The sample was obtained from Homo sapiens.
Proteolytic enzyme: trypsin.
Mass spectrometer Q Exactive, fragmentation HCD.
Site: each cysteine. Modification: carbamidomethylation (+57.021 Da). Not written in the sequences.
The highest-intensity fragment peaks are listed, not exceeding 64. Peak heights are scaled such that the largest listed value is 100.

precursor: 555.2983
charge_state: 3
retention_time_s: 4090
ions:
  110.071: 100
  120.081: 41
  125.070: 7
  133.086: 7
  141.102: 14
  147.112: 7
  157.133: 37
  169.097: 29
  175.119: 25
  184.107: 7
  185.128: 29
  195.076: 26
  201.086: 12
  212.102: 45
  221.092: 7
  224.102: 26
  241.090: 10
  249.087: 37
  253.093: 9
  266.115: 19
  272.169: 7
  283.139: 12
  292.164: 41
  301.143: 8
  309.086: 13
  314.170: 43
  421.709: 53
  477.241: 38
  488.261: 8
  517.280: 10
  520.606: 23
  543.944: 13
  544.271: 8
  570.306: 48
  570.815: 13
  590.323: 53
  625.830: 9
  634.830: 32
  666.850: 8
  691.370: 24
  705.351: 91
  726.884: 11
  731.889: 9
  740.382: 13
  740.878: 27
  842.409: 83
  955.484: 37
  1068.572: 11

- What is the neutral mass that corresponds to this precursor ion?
  It is 1662.873 Da, since (m/z − 1.00728) × 3 gives that value.

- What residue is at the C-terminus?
  R, that is, arginine.

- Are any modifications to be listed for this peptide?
  No, none to report.

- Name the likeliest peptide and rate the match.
  NPAIEALLHDLSSQR
ID confidence: 99%

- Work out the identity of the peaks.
  m/z 110.071: Imm-H
m/z 141.102: PA-CO internal
m/z 157.133: AI-CO internal
m/z 169.097: PA internal
m/z 175.119: y1
m/z 184.107: a2
m/z 185.128: AI internal
m/z 195.076: b2-NH3
m/z 201.086: EA internal
m/z 212.102: b2
m/z 253.093: HD internal
m/z 266.115: b3-NH3
m/z 283.139: b3
m/z 314.170: AIE internal
m/z 421.709: y7^2
m/z 477.241: y4
m/z 517.280: y14^3
m/z 570.306: y10^2
m/z 590.323: y5
m/z 625.830: y11-H2O^2
m/z 634.830: y11^2
m/z 691.370: y12^2
m/z 705.351: y6
m/z 726.884: y13^2
m/z 842.409: y7
m/z 955.484: y8
m/z 1068.572: y9